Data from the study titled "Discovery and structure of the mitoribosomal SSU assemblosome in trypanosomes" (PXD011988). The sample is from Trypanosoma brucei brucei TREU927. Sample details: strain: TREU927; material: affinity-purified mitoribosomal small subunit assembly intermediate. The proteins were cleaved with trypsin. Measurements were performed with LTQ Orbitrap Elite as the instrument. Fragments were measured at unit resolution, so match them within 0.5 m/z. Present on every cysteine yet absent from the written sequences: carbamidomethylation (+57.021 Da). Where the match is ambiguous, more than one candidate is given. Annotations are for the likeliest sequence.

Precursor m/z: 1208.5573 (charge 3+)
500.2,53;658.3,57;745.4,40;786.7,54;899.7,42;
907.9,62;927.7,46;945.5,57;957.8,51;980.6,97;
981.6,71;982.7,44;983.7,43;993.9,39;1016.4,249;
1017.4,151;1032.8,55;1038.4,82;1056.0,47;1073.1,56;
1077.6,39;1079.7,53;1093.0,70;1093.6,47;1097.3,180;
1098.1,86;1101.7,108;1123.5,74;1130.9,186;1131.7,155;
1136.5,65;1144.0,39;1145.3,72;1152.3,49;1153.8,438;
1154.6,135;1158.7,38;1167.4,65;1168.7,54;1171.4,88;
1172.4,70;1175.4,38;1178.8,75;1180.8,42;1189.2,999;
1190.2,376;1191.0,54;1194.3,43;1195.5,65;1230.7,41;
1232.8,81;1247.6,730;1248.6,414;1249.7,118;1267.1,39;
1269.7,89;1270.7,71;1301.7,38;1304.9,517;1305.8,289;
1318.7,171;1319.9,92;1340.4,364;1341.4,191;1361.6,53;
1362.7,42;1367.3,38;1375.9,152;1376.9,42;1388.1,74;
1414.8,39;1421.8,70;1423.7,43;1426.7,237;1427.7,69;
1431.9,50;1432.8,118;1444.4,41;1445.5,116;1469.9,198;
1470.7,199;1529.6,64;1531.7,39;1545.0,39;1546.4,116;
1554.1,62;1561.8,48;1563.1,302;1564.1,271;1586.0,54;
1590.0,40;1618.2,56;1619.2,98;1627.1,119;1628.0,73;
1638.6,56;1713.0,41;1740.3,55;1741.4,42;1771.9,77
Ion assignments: 980.6 (y9); 1093.6 (y10 +I); 1247.6 (y12 +PG); 1318.7 (y13 +A); 1038.4 (y19++); 1304.9 (y24++); 1340.4 (y25++ +A); 1375.9 (y26++ +A); 1426.7 (y27++ +T); 1469.9 (y28++ +S); 1563.1 (y29++ +W); 1627.1 (y30++ +Q); 1130.9 (y31+++ +H); 500.2 (b4); 945.5 (b8); 1016.4 (b9 +A); 1097.3 (b19++); 1153.8 (b20++ +L); 1189.2 (b21++ +A); 1546.4 (b28++); 1301.7 (y13-NH3); 1531.7 (b14-H2O); 981.6 (y9 iso1); 1017.4 (b9 iso1); 1248.6 (y12 iso1)
Rank 1: AYHQWSTAAPSAYDYTEVELAPGIFANDAISDK plus a sodium ion in place of a proton (+21.982 Da), site not determined
Confidence: 90%
Protein match: Large ribosomal subunit protein uL29m (Tb09.160.5240, Q38EM7)
Location: 204-236
Organism: Trypanosoma brucei
Precursor neutral mass: 3622.650 Da